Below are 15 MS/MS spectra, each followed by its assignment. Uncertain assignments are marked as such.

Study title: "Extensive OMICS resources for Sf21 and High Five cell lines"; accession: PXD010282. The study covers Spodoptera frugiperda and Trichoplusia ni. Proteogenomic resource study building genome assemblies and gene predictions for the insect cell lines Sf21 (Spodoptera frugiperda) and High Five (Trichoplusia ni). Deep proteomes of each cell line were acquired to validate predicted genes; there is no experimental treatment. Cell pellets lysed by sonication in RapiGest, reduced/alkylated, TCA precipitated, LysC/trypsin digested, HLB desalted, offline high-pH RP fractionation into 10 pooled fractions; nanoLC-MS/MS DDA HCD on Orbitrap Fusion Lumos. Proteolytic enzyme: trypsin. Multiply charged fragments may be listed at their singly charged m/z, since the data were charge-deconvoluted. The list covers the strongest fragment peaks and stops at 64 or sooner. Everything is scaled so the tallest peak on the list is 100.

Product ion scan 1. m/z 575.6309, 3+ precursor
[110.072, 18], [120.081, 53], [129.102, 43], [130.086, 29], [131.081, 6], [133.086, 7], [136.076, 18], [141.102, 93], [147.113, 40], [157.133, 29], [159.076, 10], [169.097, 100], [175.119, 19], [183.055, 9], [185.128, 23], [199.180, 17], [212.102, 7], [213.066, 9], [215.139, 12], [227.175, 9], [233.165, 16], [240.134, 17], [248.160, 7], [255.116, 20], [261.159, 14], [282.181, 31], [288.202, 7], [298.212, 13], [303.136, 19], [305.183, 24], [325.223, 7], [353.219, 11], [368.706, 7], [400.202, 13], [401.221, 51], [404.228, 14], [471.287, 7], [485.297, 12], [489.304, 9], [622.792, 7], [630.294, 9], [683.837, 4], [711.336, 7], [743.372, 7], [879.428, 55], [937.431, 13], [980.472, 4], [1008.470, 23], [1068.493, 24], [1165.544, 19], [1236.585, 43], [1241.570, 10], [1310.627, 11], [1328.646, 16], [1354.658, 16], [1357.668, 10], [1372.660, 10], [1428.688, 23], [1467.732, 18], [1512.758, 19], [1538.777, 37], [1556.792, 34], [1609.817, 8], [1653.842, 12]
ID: APAIIFIDELDAIGTK plus a calcium ion in place of two protons (+37.947 Da), site not determined
Assignment confidence: 90%
Interpreted peaks: {"y(1)": 147.11, "y(2)": 248.16, "y(3)": 305.18, "y(5)": 489.30, "y(11)++": 630.29, "y(12)": 1372.66, "y(13)++": 743.37, "y(14)": 1556.79, "y(15)": 1653.84, "b(2)": 169.10, "b(3)": 240.13, "b(4)": 353.22, "b(8)": 879.43, "b(9)": 1008.47, "b(11)": 1236.59, "y(1)-H2O": 129.10, "y(1)-NH3": 130.09, "y(5)-H2O": 471.29, "y(11)-H2O": 1241.57, "y(12)-H2O": 1354.66, "y(13)-H2O": 1467.73, "y(14)-H2O": 1538.78, "a(2)": 141.10, "a(4)": 325.22, "a(9)": 980.47, "int(GT-CO)": 131.08, "int(AI-CO)": 157.13, "int(GT)": 159.08, "int(AI)": 185.13, "int(II-CO)": 199.18, "int(II)": 227.18, "int(IF-CO)": 233.17, "int(IF)": 261.16, "int(PAI)": 282.18, "int(AII)": 298.21, "F immonium": 120.08}

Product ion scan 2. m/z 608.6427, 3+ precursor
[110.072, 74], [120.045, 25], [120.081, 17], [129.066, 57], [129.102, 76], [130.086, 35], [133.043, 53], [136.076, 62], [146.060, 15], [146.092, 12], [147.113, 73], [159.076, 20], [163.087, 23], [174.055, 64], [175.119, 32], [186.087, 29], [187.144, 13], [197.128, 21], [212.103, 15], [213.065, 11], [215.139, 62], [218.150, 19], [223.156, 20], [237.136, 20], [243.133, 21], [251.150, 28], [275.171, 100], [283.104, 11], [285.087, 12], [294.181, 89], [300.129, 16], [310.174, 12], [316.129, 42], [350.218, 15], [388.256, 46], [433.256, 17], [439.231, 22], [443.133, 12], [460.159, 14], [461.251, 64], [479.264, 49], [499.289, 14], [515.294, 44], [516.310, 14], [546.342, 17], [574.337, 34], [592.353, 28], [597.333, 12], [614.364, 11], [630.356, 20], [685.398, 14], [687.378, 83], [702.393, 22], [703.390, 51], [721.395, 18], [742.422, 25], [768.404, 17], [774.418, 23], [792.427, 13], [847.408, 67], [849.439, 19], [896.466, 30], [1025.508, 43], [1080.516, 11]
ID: EIVHLQ(+0.98)AGQC(+57.02)GNQIGAK
Assignment confidence: 50%
Other possibilities: EIVHIQ(+0.98)AGQC(+57.02)GNQIGAK, probability 50%
The sequence fits with Ile and with Leu.
Interpreted peaks (first sequence): {"y(1)": 147.11, "y(2)": 218.15, "y(3)": 275.17, "y(4)": 388.26, "y(5)": 516.31, "y(6)": 630.36, "y(7)": 687.38, "y(8)": 847.41, "b(2)": 243.13, "b(4)": 479.26, "b(5)": 592.35, "b(6)": 721.40, "b(7)": 792.43, "b(8)": 849.44, "y(1)-H2O": 129.10, "y(1)-NH3": 130.09, "y(5)-NH3": 499.29, "b(4)-H2O": 461.25, "b(5)-H2O": 574.34, "b(7)-H2O": 774.42, "a(2)": 215.14, "int(AG)": 129.07, "int(GQ)": 186.09, "int(HL-CO)": 223.16, "int(VH)": 237.14, "int(HL)": 251.15, "int(GNQ)": 300.13, "int(IVH)": 350.22, "int(QC(+57.02)GN)": 460.16, "H immonium": 110.07, "C(cam) immonium": 133.04}

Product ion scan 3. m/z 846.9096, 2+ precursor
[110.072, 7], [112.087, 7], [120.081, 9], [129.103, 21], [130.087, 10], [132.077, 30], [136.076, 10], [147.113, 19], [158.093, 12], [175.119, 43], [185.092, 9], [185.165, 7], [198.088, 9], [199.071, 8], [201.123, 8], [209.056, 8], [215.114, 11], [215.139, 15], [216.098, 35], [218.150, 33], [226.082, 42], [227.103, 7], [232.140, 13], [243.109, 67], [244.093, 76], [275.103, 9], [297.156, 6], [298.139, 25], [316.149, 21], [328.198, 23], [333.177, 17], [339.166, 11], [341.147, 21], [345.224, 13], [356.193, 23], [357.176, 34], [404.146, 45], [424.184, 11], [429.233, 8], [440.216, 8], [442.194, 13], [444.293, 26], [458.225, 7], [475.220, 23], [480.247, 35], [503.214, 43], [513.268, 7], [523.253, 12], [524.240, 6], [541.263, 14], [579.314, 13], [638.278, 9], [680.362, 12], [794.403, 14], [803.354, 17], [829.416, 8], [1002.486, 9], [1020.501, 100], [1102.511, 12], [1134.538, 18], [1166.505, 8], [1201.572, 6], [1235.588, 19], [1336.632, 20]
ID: N(+0.98)QLTTNPENTVFDAK
Assignment confidence: 95%
Theoretical neutral mass: 1691.8002 Da | Share of listed intensity explained: 53%
Interpreted peaks: {"y(1)": 147.11, "y(2)": 218.15, "y(3)": 333.18, "y(4)": 480.25, "y(5)": 579.31, "y(6)": 680.36, "y(7)": 794.40, "y(9)": 1020.50, "y(10)": 1134.54, "y(11)": 1235.59, "y(12)": 1336.63, "b(2)": 244.09, "b(3)": 357.18, "b(4)": 458.23, "y(1)-H2O": 129.10, "y(1)-NH3": 130.09, "y(2)-NH3": 201.12, "y(3)-NH3": 316.15, "y(9)-H2O": 1002.49, "b(2)-H2O": 226.08, "b(3)-H2O": 339.17, "b(4)-H2O": 440.22, "b(5)-H2O": 541.26, "a(2)": 216.10, "int(LT)": 215.14, "int(PE)": 227.10, "int(NPE)": 341.15, "int(TNPE)": 442.19, "F immonium": 120.08}

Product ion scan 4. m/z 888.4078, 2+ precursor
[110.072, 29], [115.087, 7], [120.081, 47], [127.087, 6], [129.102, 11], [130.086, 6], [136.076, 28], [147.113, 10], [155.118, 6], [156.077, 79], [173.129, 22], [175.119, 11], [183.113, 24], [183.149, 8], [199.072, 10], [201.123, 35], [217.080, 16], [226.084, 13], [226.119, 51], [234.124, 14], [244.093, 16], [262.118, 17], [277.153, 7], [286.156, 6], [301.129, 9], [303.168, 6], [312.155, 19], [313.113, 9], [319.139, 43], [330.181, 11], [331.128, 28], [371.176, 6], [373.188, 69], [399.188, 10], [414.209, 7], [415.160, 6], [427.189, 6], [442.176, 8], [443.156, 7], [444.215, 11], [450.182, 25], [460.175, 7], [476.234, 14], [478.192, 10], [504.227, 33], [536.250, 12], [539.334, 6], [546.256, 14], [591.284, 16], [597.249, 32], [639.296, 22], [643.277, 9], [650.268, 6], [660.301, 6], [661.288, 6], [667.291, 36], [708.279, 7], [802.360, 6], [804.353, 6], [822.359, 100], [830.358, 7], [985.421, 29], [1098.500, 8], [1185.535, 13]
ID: LSENFSLYPQFMYH
Assignment confidence: 99%
Theoretical neutral mass: 1774.8025 Da | Share of listed intensity explained: 77%
Interpreted peaks: {"y(1)": 156.08, "y(2)": 319.14, "y(3)": 450.18, "y(4)": 597.25, "y(6)": 822.36, "y(7)": 985.42, "y(8)": 1098.50, "y(9)": 1185.54, "b(2)": 201.12, "b(4)": 444.22, "b(5)": 591.28, "y(2)-H2O": 301.13, "y(5)-NH3": 708.28, "b(2)-H2O": 183.11, "b(3)-H2O": 312.16, "b(4)-NH3": 427.19, "b(6)-H2O": 660.30, "b(6)-NH3": 661.29, "a(2)": 173.13, "int(SE-H2O)": 199.07, "int(SE)": 217.08, "int(EN-H2O)": 226.08, "int(PQ)": 226.12, "int(NF-CO)": 234.12, "int(EN)": 244.09, "int(NF)": 262.12, "int(LY)": 277.15, "int(PQF)": 373.19, "int(SENF)": 478.19, "int(PQFM)": 504.23, "int(YPQF)": 536.25, "int(PQFMY)": 667.29, "H immonium": 110.07, "F immonium": 120.08, "Y immonium": 136.08}

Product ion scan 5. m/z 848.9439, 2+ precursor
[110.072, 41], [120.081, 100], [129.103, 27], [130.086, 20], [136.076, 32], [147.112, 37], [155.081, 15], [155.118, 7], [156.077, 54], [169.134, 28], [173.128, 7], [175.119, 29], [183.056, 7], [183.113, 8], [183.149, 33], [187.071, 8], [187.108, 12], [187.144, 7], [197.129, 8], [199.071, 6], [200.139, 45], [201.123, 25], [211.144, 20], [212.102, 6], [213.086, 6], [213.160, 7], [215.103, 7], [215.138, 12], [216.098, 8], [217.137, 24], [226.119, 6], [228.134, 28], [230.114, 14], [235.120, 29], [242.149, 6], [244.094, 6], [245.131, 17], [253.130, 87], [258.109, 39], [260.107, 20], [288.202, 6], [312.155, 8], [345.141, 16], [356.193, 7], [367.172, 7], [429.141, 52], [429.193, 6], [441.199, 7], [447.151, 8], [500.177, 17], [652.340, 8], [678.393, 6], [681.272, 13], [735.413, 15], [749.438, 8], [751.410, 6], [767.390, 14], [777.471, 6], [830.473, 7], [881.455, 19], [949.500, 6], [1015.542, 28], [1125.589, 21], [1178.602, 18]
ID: IMQESLMLVTALNPH
Assignment confidence: 45%
Interpreted peaks: {"y(1)": 156.08, "y(2)": 253.13, "y(3)": 367.17, "y(6)": 652.34, "y(7)": 751.41, "b(2)": 245.13, "y(2)-H2O": 235.12, "a(2)": 217.14, "int(QES)": 345.14, "H immonium": 110.07}

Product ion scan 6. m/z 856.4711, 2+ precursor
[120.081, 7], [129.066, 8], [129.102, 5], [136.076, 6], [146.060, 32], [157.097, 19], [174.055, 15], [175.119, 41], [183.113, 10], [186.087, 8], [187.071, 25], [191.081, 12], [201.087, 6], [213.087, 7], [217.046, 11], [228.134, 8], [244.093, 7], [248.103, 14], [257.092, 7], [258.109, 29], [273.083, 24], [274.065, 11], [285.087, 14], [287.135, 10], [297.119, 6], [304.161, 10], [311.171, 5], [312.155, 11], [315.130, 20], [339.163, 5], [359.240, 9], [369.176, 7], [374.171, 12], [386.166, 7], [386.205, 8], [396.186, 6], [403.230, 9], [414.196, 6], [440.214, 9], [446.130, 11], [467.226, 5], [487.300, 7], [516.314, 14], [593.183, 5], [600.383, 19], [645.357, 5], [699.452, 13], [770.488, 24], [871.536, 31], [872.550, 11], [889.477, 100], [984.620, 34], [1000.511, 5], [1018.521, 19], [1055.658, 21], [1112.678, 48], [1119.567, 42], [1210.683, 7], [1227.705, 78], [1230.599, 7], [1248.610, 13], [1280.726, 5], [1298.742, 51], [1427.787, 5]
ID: VGAGEAN(+0.98)GALTAVLQALR
Assignment confidence: 99%
Theoretical neutral mass: 1710.9264 Da | Share of listed intensity explained: 53%
Interpreted peaks: {"y(1)": 175.12, "y(3)": 359.24, "y(4)": 487.30, "y(5)": 600.38, "y(6)": 699.45, "y(7)": 770.49, "y(8)": 871.54, "y(9)": 984.62, "y(10)": 1055.66, "y(11)": 1112.68, "y(12)": 1227.71, "y(13)": 1298.74, "y(14)": 1427.79, "b(2)": 157.10, "b(3)": 228.13, "b(5)": 414.20, "y(12)-NH3": 1210.68, "y(13)-H2O": 1280.73, "b(5)-H2O": 396.19, "b(6)-H2O": 467.23, "a(2)": 129.10, "a(5)": 386.21, "int(GA)": 129.07, "int(GAG)": 186.09, "int(GE)": 187.07, "int(EA)": 201.09, "int(AN(+0.98)G)": 244.09, "int(AGE)": 258.11, "int(GAGE)": 315.13}

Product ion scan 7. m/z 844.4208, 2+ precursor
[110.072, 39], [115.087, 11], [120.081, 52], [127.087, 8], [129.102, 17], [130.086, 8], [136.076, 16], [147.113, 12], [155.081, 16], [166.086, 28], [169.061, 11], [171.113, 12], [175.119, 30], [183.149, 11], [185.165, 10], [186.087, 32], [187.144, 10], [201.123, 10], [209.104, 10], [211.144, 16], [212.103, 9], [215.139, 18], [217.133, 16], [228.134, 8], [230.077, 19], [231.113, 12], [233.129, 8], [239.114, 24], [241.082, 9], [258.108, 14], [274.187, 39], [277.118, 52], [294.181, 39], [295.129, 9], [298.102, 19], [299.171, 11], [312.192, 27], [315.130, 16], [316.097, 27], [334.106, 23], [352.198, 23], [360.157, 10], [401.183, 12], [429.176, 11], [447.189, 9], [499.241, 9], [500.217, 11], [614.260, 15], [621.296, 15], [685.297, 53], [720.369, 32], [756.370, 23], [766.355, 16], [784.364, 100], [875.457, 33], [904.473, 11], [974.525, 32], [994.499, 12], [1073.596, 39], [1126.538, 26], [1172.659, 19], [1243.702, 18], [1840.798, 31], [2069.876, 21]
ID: THLM(+15.99)DAVPLTLGQEF
Assignment confidence: 99%
Theoretical neutral mass: 1686.8287 Da | Share of listed intensity explained: 47%
Interpreted peaks: {"y(1)": 166.09, "y(2)": 295.13, "y(8)": 904.47, "b(2)": 239.11, "b(3)": 352.20, "b(5)": 614.26, "b(6)": 685.30, "b(7)": 784.36, "b(9)": 994.50, "y(2)-H2O": 277.12, "b(6)-CH4SO": 621.30, "b(7)-CH4SO": 720.37, "b(7)-H2O": 766.36, "a(7)": 756.37, "int(PLT-H2O)": 294.18, "int(LGQ)": 299.17, "int(PLT)": 312.19, "int(GQE)": 315.13, "int(M(+15.99)DA)": 334.11, "int(LM(+15.99)DA)": 447.19, "H immonium": 110.07, "F immonium": 120.08}

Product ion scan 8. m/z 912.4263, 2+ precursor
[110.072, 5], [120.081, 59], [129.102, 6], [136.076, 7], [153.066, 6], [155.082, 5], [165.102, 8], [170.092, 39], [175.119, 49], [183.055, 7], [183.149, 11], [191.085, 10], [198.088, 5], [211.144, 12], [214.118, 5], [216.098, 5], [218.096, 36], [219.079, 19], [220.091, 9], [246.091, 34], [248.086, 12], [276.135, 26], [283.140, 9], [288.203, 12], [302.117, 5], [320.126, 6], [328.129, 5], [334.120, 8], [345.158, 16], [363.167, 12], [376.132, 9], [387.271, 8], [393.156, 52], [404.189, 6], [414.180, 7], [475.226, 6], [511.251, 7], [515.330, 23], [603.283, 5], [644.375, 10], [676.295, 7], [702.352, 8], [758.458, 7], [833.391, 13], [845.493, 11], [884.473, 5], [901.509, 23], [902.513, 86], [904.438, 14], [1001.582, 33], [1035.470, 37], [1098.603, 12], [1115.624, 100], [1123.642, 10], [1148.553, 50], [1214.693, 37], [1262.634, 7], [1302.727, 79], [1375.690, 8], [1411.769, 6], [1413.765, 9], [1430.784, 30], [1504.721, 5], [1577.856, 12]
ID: M(+15.99)ATENIIMAMVQAGGDR
Assignment confidence: 99%
Theoretical neutral mass: 1822.8376 Da | Share of listed intensity explained: 21%
Interpreted peaks: {"y(1)": 175.12, "y(4)": 404.19, "y(5)": 475.23, "y(6)": 603.28, "y(7)": 702.35, "y(8)": 833.39, "y(9)": 904.44, "y(10)": 1035.47, "y(11)": 1148.55, "y(13)": 1375.69, "y(14)": 1504.72, "b(2)": 219.08, "b(3)": 320.13, "b(6)": 676.30, "b(2)-CH4SO": 155.08, "b(3)-H2O": 302.12, "a(2)": 191.09}

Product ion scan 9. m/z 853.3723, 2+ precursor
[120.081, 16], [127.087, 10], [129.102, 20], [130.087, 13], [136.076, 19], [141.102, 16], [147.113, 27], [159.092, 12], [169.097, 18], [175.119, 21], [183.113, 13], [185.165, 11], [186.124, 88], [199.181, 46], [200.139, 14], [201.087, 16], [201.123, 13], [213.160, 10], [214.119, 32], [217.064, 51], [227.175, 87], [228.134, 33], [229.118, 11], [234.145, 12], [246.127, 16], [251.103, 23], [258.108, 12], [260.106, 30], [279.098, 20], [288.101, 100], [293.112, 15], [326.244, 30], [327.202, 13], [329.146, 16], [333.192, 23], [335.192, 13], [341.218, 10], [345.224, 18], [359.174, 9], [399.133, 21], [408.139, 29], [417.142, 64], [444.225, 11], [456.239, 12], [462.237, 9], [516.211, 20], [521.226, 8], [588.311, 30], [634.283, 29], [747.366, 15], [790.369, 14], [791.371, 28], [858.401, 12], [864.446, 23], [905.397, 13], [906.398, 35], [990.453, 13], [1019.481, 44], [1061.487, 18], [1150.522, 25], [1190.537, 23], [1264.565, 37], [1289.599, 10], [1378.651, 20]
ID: (+27.99)-MGAEVEADQLGDEWK
Assignment confidence: 85%
Theoretical neutral mass: 1704.7301 Da | Share of listed intensity explained: 35%
Interpreted peaks: {"y(1)": 147.11, "y(2)": 333.19, "y(3)": 462.24, "y(5)": 634.28, "y(6)": 747.37, "y(8)": 990.45, "y(9)": 1061.49, "y(10)": 1190.54, "y(11)": 1289.60, "b(2)": 217.06, "b(3)": 288.10, "b(4)": 417.14, "b(5)": 516.21, "y(1)-H2O": 129.10, "y(1)-NH3": 130.09, "y(3)-H2O": 444.23, "y(7)-NH3": 858.40, "b(4)-H2O": 399.13, "a(3)": 260.11, "int(GAE)": 258.11, "W immonium": 159.09}

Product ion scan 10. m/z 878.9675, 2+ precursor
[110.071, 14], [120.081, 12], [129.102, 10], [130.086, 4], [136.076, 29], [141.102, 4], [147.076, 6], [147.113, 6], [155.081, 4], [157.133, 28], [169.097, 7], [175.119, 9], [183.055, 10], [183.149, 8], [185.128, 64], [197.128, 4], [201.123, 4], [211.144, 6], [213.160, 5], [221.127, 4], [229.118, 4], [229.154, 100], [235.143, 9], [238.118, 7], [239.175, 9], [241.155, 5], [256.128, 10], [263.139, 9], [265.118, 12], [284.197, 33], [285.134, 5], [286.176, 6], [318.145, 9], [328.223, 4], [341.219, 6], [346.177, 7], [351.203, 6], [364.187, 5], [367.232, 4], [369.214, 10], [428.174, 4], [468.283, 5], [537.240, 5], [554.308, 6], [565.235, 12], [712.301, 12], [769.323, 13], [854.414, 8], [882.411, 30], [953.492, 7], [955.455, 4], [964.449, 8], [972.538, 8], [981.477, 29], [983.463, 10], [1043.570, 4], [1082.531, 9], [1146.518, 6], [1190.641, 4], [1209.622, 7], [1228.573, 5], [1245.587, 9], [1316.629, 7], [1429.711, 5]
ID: ALVYTPSNEHFGIVPL
Assignment confidence: 80%
Interpreted peaks: {"y(2)": 229.15, "y(3)": 328.22, "y(11)": 1209.62, "b(2)": 185.13, "b(3)": 284.20, "b(12)": 1316.63, "b(13)": 1429.71, "y(2)-H2O": 211.14, "a(2)": 157.13, "int(VP)": 197.13, "int(LV)": 213.16, "int(VY-CO)": 235.14, "int(VY)": 263.14, "int(YT)": 265.12, "int(HF)": 285.13, "int(VYT-H2O)": 346.18, "int(VYT)": 364.19, "int(GIVP)": 367.23, "int(PSNE)": 428.17, "int(PSNEH)": 565.24, "int(PSNEHF)": 712.30, "H immonium": 110.07, "F immonium": 120.08, "Y immonium": 136.08}

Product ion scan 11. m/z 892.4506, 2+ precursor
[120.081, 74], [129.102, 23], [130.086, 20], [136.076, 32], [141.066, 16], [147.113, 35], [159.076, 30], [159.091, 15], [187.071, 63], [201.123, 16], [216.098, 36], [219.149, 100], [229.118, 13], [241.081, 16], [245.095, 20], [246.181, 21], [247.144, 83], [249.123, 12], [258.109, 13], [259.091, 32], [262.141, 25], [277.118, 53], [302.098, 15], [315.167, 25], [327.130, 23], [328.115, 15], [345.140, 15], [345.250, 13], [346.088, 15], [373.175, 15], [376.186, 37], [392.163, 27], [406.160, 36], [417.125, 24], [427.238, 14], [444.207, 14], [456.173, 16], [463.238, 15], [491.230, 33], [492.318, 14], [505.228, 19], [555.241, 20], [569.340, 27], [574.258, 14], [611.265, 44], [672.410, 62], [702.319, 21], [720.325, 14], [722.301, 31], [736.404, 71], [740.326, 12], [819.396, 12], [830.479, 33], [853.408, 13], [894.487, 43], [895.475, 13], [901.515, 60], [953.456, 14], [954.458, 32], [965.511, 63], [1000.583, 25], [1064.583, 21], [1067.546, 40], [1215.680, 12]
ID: VFEESQVAGTPM(+15.99)FVVK
Assignment confidence: 95%
Theoretical neutral mass: 1782.8862 Da | Share of listed intensity explained: 58%
Interpreted peaks: {"y(1)": 147.11, "y(2)": 246.18, "y(3)": 345.25, "y(4)": 492.32, "y(6)": 736.40, "y(8)": 894.49, "y(9)": 965.51, "y(10)": 1064.58, "b(2)": 247.14, "b(3)": 376.19, "b(4)": 505.23, "b(6)": 720.33, "b(7)": 819.40, "y(1)-H2O": 129.10, "y(1)-NH3": 130.09, "y(6)-CH4SO": 672.41, "y(8)-CH4SO": 830.48, "y(9)-CH4SO": 901.52, "y(10)-CH4SO": 1000.58, "y(12)-CH4SO": 1215.68, "b(5)-H2O": 574.26, "b(6)-H2O": 702.32, "a(2)": 219.15, "int(SQV)": 315.17, "int(ESQ-H2O)": 327.13, "int(ESQ)": 345.14, "int(PM(+15.99)F)": 392.16, "int(FEE)": 406.16, "int(ESQV)": 444.21, "int(PM(+15.99)FV)": 491.23, "F immonium": 120.08}

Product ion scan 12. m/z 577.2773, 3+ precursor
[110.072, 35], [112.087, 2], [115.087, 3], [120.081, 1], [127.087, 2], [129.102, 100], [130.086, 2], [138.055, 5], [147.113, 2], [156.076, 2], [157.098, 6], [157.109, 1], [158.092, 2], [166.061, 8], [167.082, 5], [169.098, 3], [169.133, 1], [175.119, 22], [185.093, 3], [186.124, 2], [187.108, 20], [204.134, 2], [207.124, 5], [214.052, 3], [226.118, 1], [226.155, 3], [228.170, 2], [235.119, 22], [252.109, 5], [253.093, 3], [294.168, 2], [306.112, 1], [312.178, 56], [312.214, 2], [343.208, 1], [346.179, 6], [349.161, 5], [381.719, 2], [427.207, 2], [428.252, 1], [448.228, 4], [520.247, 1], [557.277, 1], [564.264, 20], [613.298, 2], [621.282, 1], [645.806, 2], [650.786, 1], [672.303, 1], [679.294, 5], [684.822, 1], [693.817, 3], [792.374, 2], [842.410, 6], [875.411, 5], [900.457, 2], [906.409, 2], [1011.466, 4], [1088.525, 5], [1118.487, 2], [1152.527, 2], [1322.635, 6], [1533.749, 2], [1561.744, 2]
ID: DVKPHNVM(+15.99)IDHDHR selected as M+1
Assignment confidence: 90%
Theoretical neutral mass: 1727.8162 Da | Share of listed intensity explained: 57%
Interpreted peaks: {"y(1)": 175.12, "y(2)": 312.18, "y(3)": 427.21, "y(4)": 564.26, "y(5)": 679.29, "y(6)": 792.37, "y(9)": 1152.53, "y(11)++": 693.82, "b(6)++": 346.18, "y(1)-H2O": 157.11, "y(1)-NH3": 158.09, "y(2)-H2O": 294.17, "y(7)-CH4SO": 875.41, "y(9)-CH4SO": 1088.53, "y(11)-CH4SO": 1322.64, "y(11)-H2O++": 684.82, "a(2)": 187.11, "int(PH-CO)": 207.12, "int(KP)": 226.16, "int(VK)": 228.17, "int(PH)": 235.12, "int(HN)": 252.11, "int(DH)": 253.09, "int(PHN)": 349.16, "int(PHNV)": 448.23, "H immonium": 110.07, "R-NH3 immonium": 112.09}

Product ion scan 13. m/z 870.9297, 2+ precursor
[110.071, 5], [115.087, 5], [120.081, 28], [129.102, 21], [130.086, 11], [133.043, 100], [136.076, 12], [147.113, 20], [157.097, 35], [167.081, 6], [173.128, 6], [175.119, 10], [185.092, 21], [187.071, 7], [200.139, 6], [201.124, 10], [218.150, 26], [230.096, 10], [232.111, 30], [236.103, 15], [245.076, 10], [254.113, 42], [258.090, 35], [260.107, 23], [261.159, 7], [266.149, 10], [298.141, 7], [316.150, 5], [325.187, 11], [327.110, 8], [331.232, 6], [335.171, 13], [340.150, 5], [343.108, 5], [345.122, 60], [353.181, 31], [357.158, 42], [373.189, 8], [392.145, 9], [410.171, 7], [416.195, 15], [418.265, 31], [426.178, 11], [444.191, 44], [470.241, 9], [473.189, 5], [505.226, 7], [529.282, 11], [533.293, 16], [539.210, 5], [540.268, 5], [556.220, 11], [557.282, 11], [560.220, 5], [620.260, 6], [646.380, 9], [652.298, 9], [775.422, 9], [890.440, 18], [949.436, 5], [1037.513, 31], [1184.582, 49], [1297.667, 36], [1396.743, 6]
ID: SPC(+57.02)VLFFDELDSIAK
Assignment confidence: 99%
Theoretical neutral mass: 1739.8440 Da | Share of listed intensity explained: 78%
Interpreted peaks: {"y(1)": 147.11, "y(2)": 218.15, "y(3)": 331.23, "y(4)": 418.27, "y(5)": 533.29, "y(6)": 646.38, "y(7)": 775.42, "y(8)": 890.44, "y(9)": 1037.51, "y(10)": 1184.58, "y(11)": 1297.67, "y(12)": 1396.74, "b(2)": 185.09, "b(3)": 345.12, "b(4)": 444.19, "y(1)-H2O": 129.10, "y(1)-NH3": 130.09, "y(2)-H2O": 200.14, "y(2)-NH3": 201.12, "b(2)-H2O": 167.08, "b(3)-H2O": 327.11, "b(4)-H2O": 426.18, "a(2)": 157.10, "a(4)": 416.20, "int(PC(+57.02)-CO)": 230.10, "int(C(+57.02)V-CO)": 232.11, "int(DE)": 245.08, "int(PC(+57.02))": 258.09, "int(C(+57.02)V)": 260.11, "int(LF)": 261.16, "int(LDS-H2O)": 298.14, "int(LDS)": 316.15, "int(PC(+57.02)V)": 357.16, "int(C(+57.02)VL)": 373.19, "int(FDE)": 392.15, "int(FFD)": 410.17, "int(PC(+57.02)VL)": 470.24, "int(DELD)": 473.19, "int(FDEL)": 505.23, "int(FFDE)": 539.21, "F immonium": 120.08, "C(cam) immonium": 133.04}

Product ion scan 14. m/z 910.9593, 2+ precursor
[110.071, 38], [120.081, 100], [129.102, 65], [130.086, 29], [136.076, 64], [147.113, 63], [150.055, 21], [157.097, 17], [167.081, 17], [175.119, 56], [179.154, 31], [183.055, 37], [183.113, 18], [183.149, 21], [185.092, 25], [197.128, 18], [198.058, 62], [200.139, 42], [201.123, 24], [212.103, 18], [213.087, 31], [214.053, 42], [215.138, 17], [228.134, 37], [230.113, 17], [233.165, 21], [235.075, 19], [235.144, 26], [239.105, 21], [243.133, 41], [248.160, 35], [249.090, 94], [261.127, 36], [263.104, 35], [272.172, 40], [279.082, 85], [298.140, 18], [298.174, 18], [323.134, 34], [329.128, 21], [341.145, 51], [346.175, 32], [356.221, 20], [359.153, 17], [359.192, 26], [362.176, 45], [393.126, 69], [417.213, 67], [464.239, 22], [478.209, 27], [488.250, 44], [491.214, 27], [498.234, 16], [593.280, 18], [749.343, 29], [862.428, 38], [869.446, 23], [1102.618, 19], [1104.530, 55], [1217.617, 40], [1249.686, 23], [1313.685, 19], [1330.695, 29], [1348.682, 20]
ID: TM(+15.99)LELLNQLD(-18.01)GFEATK
Assignment confidence: 75%
Other possibilities: TM(+15.99)LELLNQLDGFE(-18.01)ATK, probability 15%
Too few site-determining ions to place the modification firmly.
Interpreted peaks (first sequence): {"y(1)": 147.11, "y(2)": 248.16, "y(7)": 749.34, "y(8)": 862.43, "y(10)": 1104.53, "y(11)": 1217.62, "y(12)": 1330.70, "b(2)": 249.09, "b(3)": 362.18, "b(4)": 491.21, "y(1)-H2O": 129.10, "y(1)-NH3": 130.09, "y(12)-NH3": 1313.69, "b(2)-CH4SO": 185.09, "b(3)-CH4SO": 298.17, "F immonium": 120.08}

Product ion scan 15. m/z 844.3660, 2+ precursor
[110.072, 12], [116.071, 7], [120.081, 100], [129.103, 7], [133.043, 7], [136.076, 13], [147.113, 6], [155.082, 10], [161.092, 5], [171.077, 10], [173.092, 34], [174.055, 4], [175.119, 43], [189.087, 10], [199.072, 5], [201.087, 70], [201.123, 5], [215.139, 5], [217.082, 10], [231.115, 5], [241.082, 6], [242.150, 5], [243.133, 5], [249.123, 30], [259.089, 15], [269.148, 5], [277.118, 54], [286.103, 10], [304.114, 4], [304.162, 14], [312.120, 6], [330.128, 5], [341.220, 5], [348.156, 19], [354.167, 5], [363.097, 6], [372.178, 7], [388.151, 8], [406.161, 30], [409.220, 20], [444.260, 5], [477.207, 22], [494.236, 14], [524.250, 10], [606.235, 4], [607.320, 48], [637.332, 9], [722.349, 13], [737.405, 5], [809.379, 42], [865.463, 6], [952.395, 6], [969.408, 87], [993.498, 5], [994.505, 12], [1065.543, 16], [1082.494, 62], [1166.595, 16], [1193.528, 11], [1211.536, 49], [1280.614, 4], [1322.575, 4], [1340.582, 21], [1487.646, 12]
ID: AEFEELC(+57.02)SDLW(+3.99)ER
Assignment confidence: 90%
Theoretical neutral mass: 1686.7196 Da | Share of listed intensity explained: 72%
Interpreted peaks: {"y(1)": 175.12, "y(2)": 304.16, "y(3)": 494.24, "y(4)": 607.32, "y(5)": 722.35, "y(6)": 809.38, "y(7)": 969.41, "y(8)": 1082.49, "y(9)": 1211.54, "y(10)": 1340.58, "y(11)": 1487.65, "b(2)": 201.09, "b(3)": 348.16, "b(5)": 606.24, "y(9)-H2O": 1193.53, "y(10)-H2O": 1322.58, "a(2)": 173.09, "int(EL-CO)": 215.14, "int(EL)": 243.13, "int(EF-CO)": 249.12, "int(EF)": 277.12, "int(EEL-H2O)": 354.17, "int(C(+57.02)SD)": 363.10, "int(EEL)": 372.18, "int(EFE-H2O)": 388.15, "int(EFE)": 406.16, "F immonium": 120.08, "C(cam) immonium": 133.04}